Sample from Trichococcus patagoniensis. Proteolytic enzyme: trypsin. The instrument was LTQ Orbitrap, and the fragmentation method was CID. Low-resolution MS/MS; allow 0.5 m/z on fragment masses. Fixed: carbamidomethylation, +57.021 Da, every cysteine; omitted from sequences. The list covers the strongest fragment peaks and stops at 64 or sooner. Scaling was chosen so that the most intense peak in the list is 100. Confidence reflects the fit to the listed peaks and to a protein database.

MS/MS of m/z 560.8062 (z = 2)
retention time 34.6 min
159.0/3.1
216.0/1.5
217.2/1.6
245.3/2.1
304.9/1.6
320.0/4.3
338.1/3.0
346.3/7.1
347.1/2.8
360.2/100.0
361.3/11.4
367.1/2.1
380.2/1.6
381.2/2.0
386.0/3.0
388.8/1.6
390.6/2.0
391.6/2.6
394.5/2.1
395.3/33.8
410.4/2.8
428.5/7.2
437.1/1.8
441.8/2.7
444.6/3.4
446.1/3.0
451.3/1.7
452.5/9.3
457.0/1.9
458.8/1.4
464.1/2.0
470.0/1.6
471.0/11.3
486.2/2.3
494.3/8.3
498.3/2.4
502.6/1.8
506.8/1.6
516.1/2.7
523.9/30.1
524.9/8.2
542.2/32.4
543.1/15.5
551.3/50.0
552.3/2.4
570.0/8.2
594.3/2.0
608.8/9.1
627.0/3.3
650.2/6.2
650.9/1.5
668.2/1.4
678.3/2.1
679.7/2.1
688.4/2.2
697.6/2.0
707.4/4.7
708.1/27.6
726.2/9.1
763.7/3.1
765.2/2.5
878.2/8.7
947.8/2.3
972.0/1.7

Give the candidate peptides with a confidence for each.
ELDLVGVGYR [99%]

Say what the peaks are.
338.1 is y2; 395.3 is y3; 494.3 is y4; 551.3 is y5; 650.2 is y6; 878.2 is y8; 471.0 is b4; 570.0 is b5; 627.0 is b6; 726.2 is b7; 320.0 is y2-H2O; 708.1 is b7-H2O; 765.2 is b8-H2O; 552.3 is y5 isotope